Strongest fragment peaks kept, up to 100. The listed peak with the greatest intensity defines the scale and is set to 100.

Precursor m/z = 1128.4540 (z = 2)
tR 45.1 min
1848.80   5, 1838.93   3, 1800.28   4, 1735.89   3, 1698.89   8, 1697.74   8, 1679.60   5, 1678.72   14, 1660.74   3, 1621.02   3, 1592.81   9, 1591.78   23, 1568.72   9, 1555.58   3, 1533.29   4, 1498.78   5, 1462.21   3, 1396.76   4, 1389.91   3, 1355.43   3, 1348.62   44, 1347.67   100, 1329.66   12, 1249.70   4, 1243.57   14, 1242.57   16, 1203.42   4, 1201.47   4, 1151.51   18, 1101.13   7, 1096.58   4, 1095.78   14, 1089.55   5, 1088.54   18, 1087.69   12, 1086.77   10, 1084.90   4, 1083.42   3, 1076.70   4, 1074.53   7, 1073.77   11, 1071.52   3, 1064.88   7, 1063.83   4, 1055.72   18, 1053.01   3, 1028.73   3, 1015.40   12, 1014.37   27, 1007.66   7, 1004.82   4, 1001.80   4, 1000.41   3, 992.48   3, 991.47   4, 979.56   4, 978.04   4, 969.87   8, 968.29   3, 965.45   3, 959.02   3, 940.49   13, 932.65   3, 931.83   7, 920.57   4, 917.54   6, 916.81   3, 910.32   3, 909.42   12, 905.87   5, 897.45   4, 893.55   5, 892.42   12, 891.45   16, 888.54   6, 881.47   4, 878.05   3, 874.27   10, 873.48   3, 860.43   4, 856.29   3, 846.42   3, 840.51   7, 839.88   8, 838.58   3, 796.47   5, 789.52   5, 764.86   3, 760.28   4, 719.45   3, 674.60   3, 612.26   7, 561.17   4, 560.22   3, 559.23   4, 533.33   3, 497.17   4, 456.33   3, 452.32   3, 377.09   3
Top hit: SC(+57.02)ESNSPFPVHPGTAEC(+47.98)C(+57.02)TK
Confidence: 0.85
Close rivals: something else 0.15
Mods: carbamidomethylation on C2, trioxidation on C17 and carbamidomethylation on C18 | Chemical formula: C90H138N26O36S3 | Theoretical neutral mass: 2254.8929 Da | Error: +0.2 ppm | Intensity explained: 58% | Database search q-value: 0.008
Interpreted peaks:
377.09 → b3+
559.23 → y4+
561.17 → b5-NH3+
796.47 → y14++
839.88 → y15++
860.43 → y7+
881.47 → a8+
891.45 → b8-H2O+
909.42 → b8+
910.32 → b8+ M+1
940.49 → y17++
1014.37 → y9+
1015.40 → y9+ M+1
1055.72 → b19++
1088.54 → b10-NH3+
1089.55 → b10-NH3+ M+1
1151.51 → y10+
1242.57 → b11+
1243.57 → b11+ M+1
1329.66 → y12-H2O+
1347.67 → y12+
1348.62 → y12+ M+1
1396.76 → b13+
1568.72 → b15+
1591.78 → y14+
1592.81 → y14+ M+1
1660.74 → y15-H2O+
1678.72 → y15+
1679.60 → y15+ M+1
1697.74 → b16+
1698.89 → b16+ M+1
1848.80 → b17+

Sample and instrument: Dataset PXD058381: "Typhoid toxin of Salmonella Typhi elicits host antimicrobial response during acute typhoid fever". Taxonomy: Homo sapiens. Peptides were produced with trypsin as the protease. Acquisition: CID on LTQ Orbitrap Elite. Fragment tolerance: 0.5 m/z.